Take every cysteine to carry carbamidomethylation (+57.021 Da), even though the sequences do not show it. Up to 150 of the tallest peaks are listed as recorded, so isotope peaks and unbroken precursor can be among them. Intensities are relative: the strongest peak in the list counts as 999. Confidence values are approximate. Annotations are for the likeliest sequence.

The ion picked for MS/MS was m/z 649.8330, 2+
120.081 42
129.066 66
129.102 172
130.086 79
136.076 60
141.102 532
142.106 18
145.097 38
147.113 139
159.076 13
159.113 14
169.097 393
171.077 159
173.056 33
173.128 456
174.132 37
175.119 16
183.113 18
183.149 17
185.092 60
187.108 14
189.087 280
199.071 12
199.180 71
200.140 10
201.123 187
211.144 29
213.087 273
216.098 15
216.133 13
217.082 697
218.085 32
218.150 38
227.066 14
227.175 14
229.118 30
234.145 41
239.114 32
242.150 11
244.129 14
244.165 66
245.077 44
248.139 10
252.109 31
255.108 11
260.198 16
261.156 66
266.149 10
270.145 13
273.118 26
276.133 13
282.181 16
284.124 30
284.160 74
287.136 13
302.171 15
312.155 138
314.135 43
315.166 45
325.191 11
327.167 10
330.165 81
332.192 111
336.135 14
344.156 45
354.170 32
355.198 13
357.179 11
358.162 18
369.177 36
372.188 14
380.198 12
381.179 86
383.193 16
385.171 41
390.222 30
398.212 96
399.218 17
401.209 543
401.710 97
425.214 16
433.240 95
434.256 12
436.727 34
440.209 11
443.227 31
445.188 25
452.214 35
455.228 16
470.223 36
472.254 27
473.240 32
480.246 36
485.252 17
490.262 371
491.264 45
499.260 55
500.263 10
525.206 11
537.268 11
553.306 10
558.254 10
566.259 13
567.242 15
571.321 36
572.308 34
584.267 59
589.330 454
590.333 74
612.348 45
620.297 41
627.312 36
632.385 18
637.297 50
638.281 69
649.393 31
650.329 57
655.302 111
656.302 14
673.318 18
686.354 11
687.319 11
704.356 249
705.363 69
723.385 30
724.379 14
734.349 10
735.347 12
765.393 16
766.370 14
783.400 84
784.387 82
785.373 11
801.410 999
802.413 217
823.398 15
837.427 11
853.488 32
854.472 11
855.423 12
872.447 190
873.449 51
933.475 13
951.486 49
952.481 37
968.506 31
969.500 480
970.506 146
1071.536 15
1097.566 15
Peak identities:
  147.113 y_1 +K
  218.150 y_2 +A
  332.192 y_3 +N
  433.240 y_4 +T
  490.262 y_5 +G
  589.330 y_6 +V
  704.356 y_7 +D
  801.410 y_8 +P
  401.209 y_8 2+
  872.447 y_9 +A
  436.727 y_9 2+
  969.500 y_10 +P
  485.252 y_10 2+
  217.082 b_2 +TD
  330.165 b_3 +I
  129.102 y_1-H2O
  130.086 y_1-NH3
  200.140 y_2-H2O
  201.123 y_2-NH3
  315.166 y_3-NH3
  472.254 y_5-H2O
  473.240 y_5-NH3
  571.321 y_6-H2O
  572.308 y_6-NH3
  783.400 y_8-H2O
  784.387 y_8-NH3
  855.423 y_9-NH3
  951.486 y_10-H2O
  199.071 b_2-H2O
  312.155 b_3-H2O
  480.246 b_5-H2O
  189.087 a_2
  302.171 a_3
  141.102 internal PA-CO
  159.076 internal GT
  169.097 internal PA
  183.149 internal IP-CO
  185.092 internal PD-CO
  211.144 internal IP
  213.087 internal PD
  216.098 internal TN
  229.118 internal DI
  255.108 internal GTN-H2O
  266.149 internal PAP
  273.118 internal GTN
  282.181 internal IPA
  284.124 internal APD
  287.136 internal TNA
  344.156 internal GTNA
  369.177 internal PDVG
  372.188 internal VGTN
  381.179 internal PAPD
  383.193 internal APDV
  470.223 internal PDVGT
  537.268 internal PAPDVG
  584.267 internal PDVGTN
  142.106 internal PA-CO isotope
  218.085 b_2 isotope
  401.710 y_8 2+ isotope
  491.264 y_5 isotope
  590.333 y_6 isotope
  705.363 y_7 isotope
  802.413 y_8 isotope
  873.449 y_9 isotope
  952.481 y_10-H2O isotope
  970.506 y_10 isotope
First choice: TDIPAPDVGTNAK
Confidence in the match: firm
Close rivals: nothing close
Elemental formula: C55H91N15O21
Mass error: +0.0 ppm
Explained intensity: 74%
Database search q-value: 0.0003
From protein: Glutamate dehydrogenase (gdhA, Q73P03)
Taxon: Treponema denticola
Stretches of unproven order: T1-D2

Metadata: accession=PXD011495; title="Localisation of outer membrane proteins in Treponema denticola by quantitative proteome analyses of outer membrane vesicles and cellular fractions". The material is from Treponema denticola ATCC 35405. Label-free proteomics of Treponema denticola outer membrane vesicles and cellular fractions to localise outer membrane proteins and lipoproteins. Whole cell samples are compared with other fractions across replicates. Sample details: strain: ATCC 35405. The digestion used trypsin. Spectra were acquired on Q Exactive.